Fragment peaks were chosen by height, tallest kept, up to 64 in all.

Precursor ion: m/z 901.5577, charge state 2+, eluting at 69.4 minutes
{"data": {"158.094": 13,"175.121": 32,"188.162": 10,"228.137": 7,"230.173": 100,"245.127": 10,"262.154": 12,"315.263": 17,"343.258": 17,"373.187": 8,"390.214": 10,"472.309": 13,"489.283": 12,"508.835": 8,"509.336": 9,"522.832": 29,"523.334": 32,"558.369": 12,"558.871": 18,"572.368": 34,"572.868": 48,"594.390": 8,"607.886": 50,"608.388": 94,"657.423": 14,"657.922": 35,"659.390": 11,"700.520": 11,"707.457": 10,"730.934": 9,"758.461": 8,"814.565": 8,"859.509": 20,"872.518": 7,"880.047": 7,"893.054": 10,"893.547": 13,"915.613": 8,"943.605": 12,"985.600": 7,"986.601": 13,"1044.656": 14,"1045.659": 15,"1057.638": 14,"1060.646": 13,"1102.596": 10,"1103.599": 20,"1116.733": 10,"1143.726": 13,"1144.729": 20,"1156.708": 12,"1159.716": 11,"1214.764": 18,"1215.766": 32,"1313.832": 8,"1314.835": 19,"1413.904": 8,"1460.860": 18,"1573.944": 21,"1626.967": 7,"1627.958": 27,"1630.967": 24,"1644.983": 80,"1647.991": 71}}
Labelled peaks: [(175.121, "y1 +R"), (262.154, "y2 +S"), (390.214, "y3 +Q"), (489.283, "y4 +V"), (659.390, "y6 +AV"), (758.461, "y7 +V"), (859.509, "y8 +T"), (1102.596, "y10 +NE"), (343.258, "b1 +[+229.1629]-L"), (700.520, "b2 +K[+229.1629]"), (814.565, "b3 +N"), (943.605, "b4 +E"), (1044.656, "b5 +T"), (1143.726, "b6 +V"), (572.368, "b6(2+)"), (1214.764, "b7 +A"), (607.886, "b7(2+)"), (1313.832, "b8 +V"), (657.423, "b8(2+)"), (158.094, "y1-NH3"), (245.127, "y2-NH3"), (373.187, "y3-NH3"), (315.263, "a1"), (915.613, "a4"), (230.173, "whole tag"), (572.868, "b6(2+) iso1"), (1045.659, "b5 iso1")]
Match: [+229.1629]-LK[+229.1629]NETVAVVQSR
How sure: 99%
Other candidates: none found
PTMs: a TMT 6/10/11-plex tag on the N-terminus and a TMT 6/10/11-plex tag on K2; Formula: C73[13C]8H142N20[15N]2O23; Theoretical neutral mass: 1801.0827 Da; Species: Desulfitobacterium hafniense

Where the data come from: organism=Desulfitobacterium hafniense DCB-2. Sample details: strain: DCB-2; material: cells; extract: OFF-Gel peptide fraction; fraction: 12. The peptides result from digestion with trypsin. Instrument used: Orbitrap Fusion Lumos. Fragmentation used: HCD.